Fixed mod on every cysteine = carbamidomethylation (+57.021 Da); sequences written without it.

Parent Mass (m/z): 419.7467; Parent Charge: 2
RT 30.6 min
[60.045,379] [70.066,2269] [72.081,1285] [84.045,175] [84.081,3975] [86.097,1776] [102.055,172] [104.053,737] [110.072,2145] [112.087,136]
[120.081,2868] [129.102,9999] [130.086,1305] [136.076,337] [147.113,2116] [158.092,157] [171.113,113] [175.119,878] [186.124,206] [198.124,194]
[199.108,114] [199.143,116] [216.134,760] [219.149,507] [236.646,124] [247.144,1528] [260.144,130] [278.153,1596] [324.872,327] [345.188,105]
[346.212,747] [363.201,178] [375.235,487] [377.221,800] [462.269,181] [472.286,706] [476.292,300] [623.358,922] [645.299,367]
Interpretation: SKFVVMK, high
Modifications: none
Molecular formula: C39H67N9O9S
Calculated monoisotopic mass: 837.4782 Da
Error: +0.7 ppm
Explained intensity: 70%
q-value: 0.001
Peaks accounted for: 60.045 is a1 | 72.081 is immonium V | 84.081 is immonium K-NH3 | 104.053 is immonium M | 120.081 is immonium F | 129.102 is y1-H2O | 130.086 is y1-NH3 | 147.113 is y1 | 198.124 is b2-H2O | 199.108 is b2-NH3 | 216.134 is b2 | 260.144 is y2-H2O | 278.153 is y2 | 345.188 is b3-H2O | 346.212 is internal-FVV | 363.201 is b3 | 377.221 is y3 | 462.269 is b4 | 476.292 is y4 | 623.358 is y5

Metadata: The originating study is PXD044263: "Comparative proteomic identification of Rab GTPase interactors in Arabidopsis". In terms of species, the sample is from Arabidopsis thaliana. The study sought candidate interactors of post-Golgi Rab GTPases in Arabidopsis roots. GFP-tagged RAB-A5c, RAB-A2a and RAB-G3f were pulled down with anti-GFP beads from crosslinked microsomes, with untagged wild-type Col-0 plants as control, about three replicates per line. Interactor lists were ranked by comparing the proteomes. The sample: strain: Col-0; material: roots; treatment: naphthyl acetic acid; dose: 5 µM; time: 3 days after treatment (17 days growth); medium: 0.3x Murashige and Skoog, 1% sucrose, liquid; extract: anti-GFP co-immunoprecipitation of crosslinked microsomes. Cleaved with trypsin. The experiment used Q Exactive as its mass spectrometer.